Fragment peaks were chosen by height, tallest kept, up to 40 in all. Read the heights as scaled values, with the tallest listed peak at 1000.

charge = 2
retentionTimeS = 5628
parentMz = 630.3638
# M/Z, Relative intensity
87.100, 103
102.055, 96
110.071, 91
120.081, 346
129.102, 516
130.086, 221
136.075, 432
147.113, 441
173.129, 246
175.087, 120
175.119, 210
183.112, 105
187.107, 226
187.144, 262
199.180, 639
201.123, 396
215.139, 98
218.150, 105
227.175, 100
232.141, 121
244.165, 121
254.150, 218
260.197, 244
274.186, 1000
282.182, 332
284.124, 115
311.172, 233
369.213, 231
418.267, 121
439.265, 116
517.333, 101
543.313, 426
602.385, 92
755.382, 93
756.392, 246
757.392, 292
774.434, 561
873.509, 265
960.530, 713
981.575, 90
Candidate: LSVSVEQVSIAK - 99%
Modifications: none
Formula: C55H98N14O19
Theoretical neutral mass: 1258.7133 Da
Precursor error: -0.2 ppm
Matched intensity: 42%
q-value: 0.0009
Source protein: DNA-directed RNA polymerase I subunit RPA135 (RPA135, P22138)
Residues: 95-106
Taxon: Saccharomyces cerevisiae
Neutral mass: 1258.713 Da
Order taken from the database: L1-S2, E6-Q7, S9-I10
Peak assignments: immonium E 102.055; y1-H2O 129.102; y1-NH3 130.086; y1 147.113; a2 173.129; b2-H2O 183.112; b2 201.123; y2 218.150; b3-H2O 282.182; b4-H2O 369.213; y4 418.267; y5 517.333; y7 774.434; y8 873.509; y9 960.530

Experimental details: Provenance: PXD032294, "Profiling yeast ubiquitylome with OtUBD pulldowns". Sample organism: Saccharomyces cerevisiae. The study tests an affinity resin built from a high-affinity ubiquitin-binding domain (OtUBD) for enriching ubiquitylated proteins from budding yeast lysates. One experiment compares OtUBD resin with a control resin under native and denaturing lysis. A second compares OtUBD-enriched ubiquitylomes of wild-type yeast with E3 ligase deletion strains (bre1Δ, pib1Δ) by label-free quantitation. Conditions of this sample: material: whole cell lysate, affinity pulldown eluate; medium: YPD; time: mid-exponential phase. Proteins were subjected to digestion with trypsin. Spectrometer: Q Exactive.